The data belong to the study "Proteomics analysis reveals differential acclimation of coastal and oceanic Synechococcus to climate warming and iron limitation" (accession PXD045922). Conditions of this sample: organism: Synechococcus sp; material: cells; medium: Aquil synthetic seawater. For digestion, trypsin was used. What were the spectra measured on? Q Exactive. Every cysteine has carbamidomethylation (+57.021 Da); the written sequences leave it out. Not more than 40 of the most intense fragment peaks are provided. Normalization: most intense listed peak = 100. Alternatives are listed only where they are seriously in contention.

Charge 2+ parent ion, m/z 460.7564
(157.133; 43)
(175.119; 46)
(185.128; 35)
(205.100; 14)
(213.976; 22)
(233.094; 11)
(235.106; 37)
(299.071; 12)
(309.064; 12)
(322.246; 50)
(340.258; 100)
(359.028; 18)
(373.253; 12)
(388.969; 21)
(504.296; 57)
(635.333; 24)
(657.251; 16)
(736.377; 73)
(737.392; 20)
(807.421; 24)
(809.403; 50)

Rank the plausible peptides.
LATMMVVR
Reliability: secure

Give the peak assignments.
157.13 a2, 175.12 y1, 185.13 b2, 205.10 int. TM-CO, 233.09 int. TM, 373.25 y3, 504.30 y4, 635.33 y5, 736.38 y6, 807.42 y7

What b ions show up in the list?
b2.

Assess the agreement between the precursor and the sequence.
The calculated m/z equals 460.7564; accordingly, the error equals -0.1 ppm.

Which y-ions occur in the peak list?
y1, y3, y4, y5, y6 and y7.

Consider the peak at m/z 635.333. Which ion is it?
The identity of the m/z 635.333 peak is y5: the last 5 residues (MMVVR), charge 1+.